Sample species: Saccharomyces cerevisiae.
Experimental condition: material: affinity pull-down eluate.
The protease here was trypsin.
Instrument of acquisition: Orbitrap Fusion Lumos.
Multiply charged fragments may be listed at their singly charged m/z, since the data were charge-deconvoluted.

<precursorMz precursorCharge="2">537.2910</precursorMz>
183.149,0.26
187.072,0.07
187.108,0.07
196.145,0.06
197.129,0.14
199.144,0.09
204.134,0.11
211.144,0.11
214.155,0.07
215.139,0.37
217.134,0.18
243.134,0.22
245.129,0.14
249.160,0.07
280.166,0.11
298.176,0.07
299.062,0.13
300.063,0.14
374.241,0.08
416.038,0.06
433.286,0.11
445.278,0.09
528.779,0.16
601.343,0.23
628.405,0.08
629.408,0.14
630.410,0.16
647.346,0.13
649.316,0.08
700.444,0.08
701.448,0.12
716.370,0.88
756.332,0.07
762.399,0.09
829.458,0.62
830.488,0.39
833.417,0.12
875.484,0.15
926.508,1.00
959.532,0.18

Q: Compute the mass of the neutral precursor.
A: First m/z − 1.00728, then × 2: 1072.567 Da.

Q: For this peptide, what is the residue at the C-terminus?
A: Arginine, i.e. R.

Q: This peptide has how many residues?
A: A total of 9 residues.

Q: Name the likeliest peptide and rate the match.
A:
* FPIDQNAIR | 99%

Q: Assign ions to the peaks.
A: 183.15 internal PI-CO, 211.14 internal PI, 217.13 a2, 245.13 b2, 528.78 parent-NH3++, 601.34 y5, 716.37 y6, 829.46 y7, 926.51 y8

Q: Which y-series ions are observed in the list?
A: y5, y6, y7 and y8.

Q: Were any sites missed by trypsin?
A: No, none.

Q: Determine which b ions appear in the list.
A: b2.